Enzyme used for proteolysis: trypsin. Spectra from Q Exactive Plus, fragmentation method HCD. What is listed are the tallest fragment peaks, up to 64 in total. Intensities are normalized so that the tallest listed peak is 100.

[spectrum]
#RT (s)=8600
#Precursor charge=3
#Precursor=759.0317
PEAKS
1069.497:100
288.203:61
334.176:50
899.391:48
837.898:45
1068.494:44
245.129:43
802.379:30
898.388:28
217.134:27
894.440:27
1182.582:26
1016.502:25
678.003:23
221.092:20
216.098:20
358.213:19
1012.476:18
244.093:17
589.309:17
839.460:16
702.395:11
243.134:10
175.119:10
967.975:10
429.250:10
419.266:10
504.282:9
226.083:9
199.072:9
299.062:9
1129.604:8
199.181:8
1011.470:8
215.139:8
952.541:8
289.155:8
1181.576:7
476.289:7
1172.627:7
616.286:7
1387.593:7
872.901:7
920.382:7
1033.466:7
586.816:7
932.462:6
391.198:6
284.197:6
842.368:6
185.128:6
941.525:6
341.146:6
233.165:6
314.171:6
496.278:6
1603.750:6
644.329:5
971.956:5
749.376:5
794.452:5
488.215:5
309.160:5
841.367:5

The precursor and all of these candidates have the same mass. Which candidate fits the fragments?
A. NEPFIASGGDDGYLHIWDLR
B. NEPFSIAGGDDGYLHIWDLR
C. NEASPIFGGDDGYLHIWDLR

Choice A, NEPFIASGGDDGYLHIWDLR. b and y ions matched to peaks: 18 for A, 15 for B and 11 for C.

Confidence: confident
Annotation:
* 175.119 = y1
* 216.098 = a2
* 226.083 = b2-H2O
* 244.093 = b2
* 288.203 = y2
* 341.146 = b3
* 358.213 = internal-PFI
* 429.250 = internal-PFIA
* 488.215 = b4
* 586.816 = y9++
* 589.309 = y4
* 644.329 = y10++
* 678.003 = y18+++
* 702.395 = y5
* 802.379 = y14++
* 837.898 = y15++
* 839.460 = y6
* 894.440 = y16++
* 952.541 = y7
* 967.975 = y17++
* 1016.502 = y18++
* 1172.627 = y9
* 1603.750 = y14
Probable second peptide in the scan: YGLIGLGC[Nethylmaleimide]YGAFR [z=2] - b2 221.092, b3 334.176, b5 504.282, y6 841.367, y7 898.388, y8 1011.470, y9 1068.494, y10 1181.576